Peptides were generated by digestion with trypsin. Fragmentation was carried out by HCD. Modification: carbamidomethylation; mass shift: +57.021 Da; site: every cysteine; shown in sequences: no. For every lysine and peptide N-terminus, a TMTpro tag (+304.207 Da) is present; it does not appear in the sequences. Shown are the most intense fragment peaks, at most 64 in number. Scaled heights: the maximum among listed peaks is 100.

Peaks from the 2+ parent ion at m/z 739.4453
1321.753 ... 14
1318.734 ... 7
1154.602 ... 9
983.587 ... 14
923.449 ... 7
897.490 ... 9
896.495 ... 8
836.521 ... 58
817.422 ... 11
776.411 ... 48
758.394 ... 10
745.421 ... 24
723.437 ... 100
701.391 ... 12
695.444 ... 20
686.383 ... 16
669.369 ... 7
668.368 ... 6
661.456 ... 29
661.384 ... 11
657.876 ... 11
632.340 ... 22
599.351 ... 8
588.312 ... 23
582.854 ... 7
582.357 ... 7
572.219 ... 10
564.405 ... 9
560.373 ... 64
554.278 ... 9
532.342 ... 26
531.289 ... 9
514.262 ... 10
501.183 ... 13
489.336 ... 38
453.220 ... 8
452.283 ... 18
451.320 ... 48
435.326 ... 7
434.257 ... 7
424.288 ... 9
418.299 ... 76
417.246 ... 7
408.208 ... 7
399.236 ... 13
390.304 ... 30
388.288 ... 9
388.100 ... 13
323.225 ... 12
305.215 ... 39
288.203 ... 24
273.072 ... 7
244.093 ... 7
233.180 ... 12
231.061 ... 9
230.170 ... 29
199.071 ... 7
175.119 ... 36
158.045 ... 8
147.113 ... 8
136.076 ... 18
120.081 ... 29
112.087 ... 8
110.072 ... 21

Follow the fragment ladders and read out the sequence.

Precursor m/z = 739.4453, charge = 2+, neutral mass = 1476.876 Da.

The y-ion series, read from the C-terminus, with a start of 19.018 (water plus a proton):
y1 451.320: +432.302 = K(+304.21)
y2 564.405: +113.085 = L/I
y3 661.456: +97.051 = P
Mass difference, last y ion to MH+: 816.43 = residues not identified by this step

Take a proton (1.007) as the start and read the b series from the N-terminus:
b1 452.283: +451.276 = F with the terminal +304.21
b2 599.351: +147.068 = F
b3 686.383: +87.032 = S
b4 817.422: +131.039 = M
MH+ minus water minus the last b ion: 642.45 = residues not identified by this step

Result: FFSMPLK, 1476.866 Da (calculated). Note that the steps do not separate L from I.

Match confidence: 99%
Peaks accounted for:
120.081,imm(F)
305.215,tag ion
424.288,a(1)
451.320,y(1)
452.283,b(1)
564.405,y(2)
599.351,b(2)
661.456,y(3)
668.368,b(3)-H2O
686.383,b(3)
817.422,b(4)